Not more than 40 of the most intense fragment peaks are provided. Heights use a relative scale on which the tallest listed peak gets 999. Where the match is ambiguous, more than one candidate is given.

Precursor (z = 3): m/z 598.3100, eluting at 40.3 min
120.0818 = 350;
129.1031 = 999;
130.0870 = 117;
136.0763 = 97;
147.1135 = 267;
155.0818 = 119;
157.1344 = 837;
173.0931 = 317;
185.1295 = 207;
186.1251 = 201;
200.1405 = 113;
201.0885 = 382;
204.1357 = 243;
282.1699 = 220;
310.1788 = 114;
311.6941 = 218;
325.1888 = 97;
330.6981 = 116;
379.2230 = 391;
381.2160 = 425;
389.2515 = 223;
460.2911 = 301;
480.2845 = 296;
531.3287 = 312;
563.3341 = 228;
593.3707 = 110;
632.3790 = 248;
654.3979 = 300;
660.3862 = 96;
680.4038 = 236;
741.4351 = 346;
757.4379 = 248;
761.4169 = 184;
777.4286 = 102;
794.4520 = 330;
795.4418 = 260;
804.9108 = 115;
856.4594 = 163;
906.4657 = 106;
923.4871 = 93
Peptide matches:
1) ALFEKWEQETAAGKGK	90%
Mods: none; Matched intensity: 50%; Backbone bonds with an ion: 8 of 15; Protein: Smoothelin-like protein 2 (SMTNL2, Q2TAL5); Protein's organism: Homo sapiens; Order taken from the database: A1-L2, F3-Q8, G13-K14
Assignments: 120.0818 [F immonium] | 129.1031 [y1-H2O] | 130.0870 [y1-NH3] | 147.1135 [y1] | 157.1344 [a2] | 185.1295 [b2] | 186.1251 [y2-H2O] | 204.1357 [y2] | 381.2160 [y8²⁺] | 389.2515 [y4] | 460.2911 [y5] | 531.3287 [y6] | 632.3790 [y7] | 761.4169 [y8] | 804.9108 [y14²⁺]

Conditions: The sample analysed here came from Homo sapiens. Peptides were generated by digestion with trypsin. Frag. method: HCD.